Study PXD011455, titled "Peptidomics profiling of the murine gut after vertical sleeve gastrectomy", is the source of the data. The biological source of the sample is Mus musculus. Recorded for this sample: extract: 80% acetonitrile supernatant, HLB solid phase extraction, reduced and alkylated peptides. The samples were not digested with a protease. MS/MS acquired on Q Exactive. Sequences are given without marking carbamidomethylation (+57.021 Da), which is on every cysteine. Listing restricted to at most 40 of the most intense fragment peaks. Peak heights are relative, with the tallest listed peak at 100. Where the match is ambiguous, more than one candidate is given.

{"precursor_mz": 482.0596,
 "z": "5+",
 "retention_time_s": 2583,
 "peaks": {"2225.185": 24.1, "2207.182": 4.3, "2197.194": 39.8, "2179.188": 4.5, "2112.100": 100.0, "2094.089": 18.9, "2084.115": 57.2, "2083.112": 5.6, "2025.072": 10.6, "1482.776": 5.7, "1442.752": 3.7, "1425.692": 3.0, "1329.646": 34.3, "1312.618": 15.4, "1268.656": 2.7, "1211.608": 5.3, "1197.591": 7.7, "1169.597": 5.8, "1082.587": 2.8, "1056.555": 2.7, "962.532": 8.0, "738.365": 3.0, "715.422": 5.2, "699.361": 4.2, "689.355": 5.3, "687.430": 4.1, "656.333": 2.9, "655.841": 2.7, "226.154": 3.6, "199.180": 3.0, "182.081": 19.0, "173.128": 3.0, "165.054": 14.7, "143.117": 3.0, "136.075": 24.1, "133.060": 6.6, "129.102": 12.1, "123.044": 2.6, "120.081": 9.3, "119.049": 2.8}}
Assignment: PSRKFVEGEVVRGRWPGSSLY
P(correct): 0.90
Next best: none
Modifications: none
Theoretical neutral mass: 2405.2604 Da
Precursor error: +0.5 ppm
Matched intensity: 65%
Bonds covered: 4 of 20
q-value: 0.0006
Protein match: Delta(14)-sterol reductase LBR (Lbr, Q3U9G9)
Order taken from the database: P1-V6, E7-S18
Fragment annotation:
m/z 120.081: imm(F)
m/z 136.075: imm(Y)
m/z 182.081: y1+
m/z 687.430: a6+
m/z 715.422: b6+
m/z 1056.555: b19++
m/z 2025.072: b18+
m/z 2084.115: a19+
m/z 2094.089: b19-H2O+
m/z 2112.100: b19+
m/z 2197.194: a20+
m/z 2207.182: b20-H2O+
m/z 2225.185: b20+